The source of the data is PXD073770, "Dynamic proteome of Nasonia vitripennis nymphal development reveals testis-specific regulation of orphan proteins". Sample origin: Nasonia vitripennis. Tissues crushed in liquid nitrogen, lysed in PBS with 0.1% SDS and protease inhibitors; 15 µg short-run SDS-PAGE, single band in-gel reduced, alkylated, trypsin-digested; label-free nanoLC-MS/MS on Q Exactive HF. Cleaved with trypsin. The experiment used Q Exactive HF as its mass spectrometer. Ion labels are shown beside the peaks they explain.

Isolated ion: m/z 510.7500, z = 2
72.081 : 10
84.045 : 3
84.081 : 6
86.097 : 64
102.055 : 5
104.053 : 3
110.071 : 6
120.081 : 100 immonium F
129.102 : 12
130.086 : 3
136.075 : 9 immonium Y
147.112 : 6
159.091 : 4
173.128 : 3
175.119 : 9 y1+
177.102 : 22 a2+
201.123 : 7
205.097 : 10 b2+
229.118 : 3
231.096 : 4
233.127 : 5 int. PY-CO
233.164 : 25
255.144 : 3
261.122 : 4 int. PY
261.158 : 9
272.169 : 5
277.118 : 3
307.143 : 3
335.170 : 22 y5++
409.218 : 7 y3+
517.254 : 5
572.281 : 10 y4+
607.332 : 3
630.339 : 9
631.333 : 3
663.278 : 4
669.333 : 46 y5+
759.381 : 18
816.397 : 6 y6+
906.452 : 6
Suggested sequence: GFFPYYAR (0.99)
Modified residues: none
Formula: C52H65N11O11
Theoretical neutral mass: 1019.4865 Da
Error: -1.0 ppm
Explained intensity: 52%
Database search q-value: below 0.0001
Taxon: Nasonia vitripennis
Order not fixed by the main ion series: G1-F2, Y6-A7
Probably co-isolated: IFELNMPR (2+, m/z 510.27): b2+ at 261.158, y2+ at 272.169, y4+ at 517.254, y5+ at 630.339, y6+ at 759.381, y7+ at 906.452